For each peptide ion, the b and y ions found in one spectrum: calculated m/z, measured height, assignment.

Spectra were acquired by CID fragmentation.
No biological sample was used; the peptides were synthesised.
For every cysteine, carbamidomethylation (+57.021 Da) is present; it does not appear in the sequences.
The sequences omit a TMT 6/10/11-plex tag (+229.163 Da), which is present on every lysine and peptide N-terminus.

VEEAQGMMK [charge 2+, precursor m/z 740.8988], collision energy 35
> (329.2386,447) (b1)
> (376.2757,596) (y1)
> (458.2812,755) (b2)
> (507.3162,468) (y2)
> (512.2618,11) (y7^2)
> (576.7831,21) (y8^2)
> (587.3238,989) (b3)
> (638.3567,266) (y3)
> (658.3609,553) (b4)
> (695.3782,1000) (y4)
> (786.4195,660) (b5)
> (823.4368,394) (y5)
> (843.4410,330) (b6)
> (894.4739,894) (y6)
> (974.4814,404) (b7)
> (1023.5165,585) (y7)
> (1105.5220,330) (b8)
> (1152.5591,724) (y8)

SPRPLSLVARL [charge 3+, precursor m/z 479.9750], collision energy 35
> (286.2000,1000) (y5^2)
> (317.2022,400) (b1)
> (434.7844,200) (y8^2)
> (458.3085,200) (y4)
> (490.8082,200) (b7^2)
> (540.3423,1000) (b8^2)
> (561.3613,200) (y10^2)
> (571.3926,200) (y5)
> (575.8609,800) (b9^2)
> (658.4246,600) (y6)
> (868.5615,600) (y8)

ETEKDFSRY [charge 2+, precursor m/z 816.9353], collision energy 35
> (338.1823,10) (y2)
> (359.2128,60) (b1)
> (425.2143,20) (y3)
> (460.2605,30) (b2)
> (473.7841,30) (b4^2)
> (522.7874,90) (y6^2)
> (531.2976,140) (b5^2)
> (572.2827,860) (y4)
> (587.3087,20) (y7^2)
> (589.3031,100) (b3)
> (604.8318,30) (b6^2)
> (637.8326,220) (y8^2)
> (648.3478,40) (b7^2)
> (687.3097,70) (y5)
> (726.3984,610) (b8^2)
> (946.5610,50) (b4)
> (1044.5675,120) (y6)
> (1061.5879,1000) (b5)
> (1173.6101,30) (y7)
> (1208.6564,20) (b6)
> (1274.6578,80) (y8)
> (1295.6884,20) (b7)

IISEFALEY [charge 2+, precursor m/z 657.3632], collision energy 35
> (311.1237,242) (y2)
> (343.2543,151) (b1)
> (424.2078,91) (y3)
> (456.3383,273) (b2)
> (495.2449,61) (y4)
> (543.3704,30) (b3)
> (642.3134,61) (y5)
> (672.4130,91) (b4)
> (819.4814,273) (b5)
> (858.3880,212) (y7)
> (890.5185,1000) (b6)
> (971.4720,91) (y8)
> (1003.6025,879) (b7)
> (1132.6451,121) (b8)

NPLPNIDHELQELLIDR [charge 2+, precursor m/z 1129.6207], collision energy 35
> (344.2131,180) (b1)
> (403.2299,10) (y3)
> (441.2659,130) (b2)
> (516.3140,30) (y4)
> (554.3500,430) (b3)
> (629.3981,120) (y5)
> (630.3327,60) (b9^2)
> (633.3461,20) (y10^2)
> (651.4027,20) (b4)
> (686.8748,50) (b10^2)
> (750.9041,40) (b11^2)
> (758.4407,60) (y6)
> (765.4457,90) (b5)
> (815.4254,110) (b12^2)
> (852.9494,330) (y14^2)
> (871.9673,140) (b13^2)
> (878.5297,100) (b6)
> (886.4993,50) (y7)
> (909.4915,30) (y15^2)
> (928.5094,70) (b14^2)
> (958.0178,340) (y16^2)
> (985.0515,20) (b15^2)
> (993.5566,750) (b7)
> (999.5833,170) (y8)
> (1042.5649,60) (b16^2)
> (1130.6156,10) (b8)
> (1259.6582,80) (b9)
> (1265.6848,1000) (y10)
> (1372.7422,30) (b10)
> (1380.7118,170) (y11)
> (1493.7958,60) (y12)
> (1500.8008,20) (b11)
> (1607.8387,30) (y13)
> (1629.8434,70) (b12)
> (1704.8915,580) (y14)
> (1742.9275,30) (b13)
> (1817.9756,30) (y15)
> (1856.0115,40) (b14)
> (1915.0283,290) (y16)
> (1969.0956,20) (b15)

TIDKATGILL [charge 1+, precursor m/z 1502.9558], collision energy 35
> (559.3289,140) (b3)
> (587.3763,20) (y6)
> (916.5868,210) (b4)
> (944.6342,380) (y7)
> (987.6239,260) (b5)
> (1059.6611,80) (y8)
> (1088.6716,140) (b6)
> (1145.6930,410) (b7)
> (1172.7452,50) (y9)
> (1258.7771,1000) (b8)
> (1371.8612,830) (b9)

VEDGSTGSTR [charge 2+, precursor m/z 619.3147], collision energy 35
> (175.1190,10) (y1)
> (276.1666,20) (y2)
> (329.2386,120) (b1)
> (420.2201,40) (y4)
> (458.2812,160) (b2)
> (521.2678,20) (y5)
> (573.3082,1000) (b3)
> (608.2998,40) (y6)
> (630.3297,40) (b4)
> (665.3213,970) (y7)
> (717.3616,80) (b5)
> (780.3483,160) (y8)
> (818.4093,60) (b6)
> (875.4308,90) (b7)
> (909.3908,160) (y9)
> (962.4628,80) (b8)
> (1063.5105,80) (b9)

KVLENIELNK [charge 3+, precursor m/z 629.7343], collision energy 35
> (294.2177,110) (b1^2)
> (343.7519,180) (b2^2)
> (376.2757,190) (y1)
> (400.2939,290) (b3^2)
> (464.8152,720) (b4^2)
> (490.3187,540) (y2)
> (521.8367,1000) (b5^2)
> (578.3787,660) (b6^2)
> (587.4281,70) (b1)
> (601.3531,30) (y8^2)
> (603.4027,650) (y3)
> (642.9000,960) (b7^2)
> (686.4965,40) (b2)
> (699.4421,340) (b8^2)
> (732.4453,730) (y4)
> (756.4635,320) (b9^2)
> (799.5806,50) (b3)
> (845.5294,150) (y5)
> (928.6232,70) (b4)
> (959.5723,170) (y6)
> (1042.6661,80) (b5)
> (1088.6149,70) (y7)
> (1155.7501,40) (b6)
> (1201.6990,30) (y8)
> (1284.7927,30) (b7)
> (1300.7673,20) (y9)
> (1397.8768,10) (b8)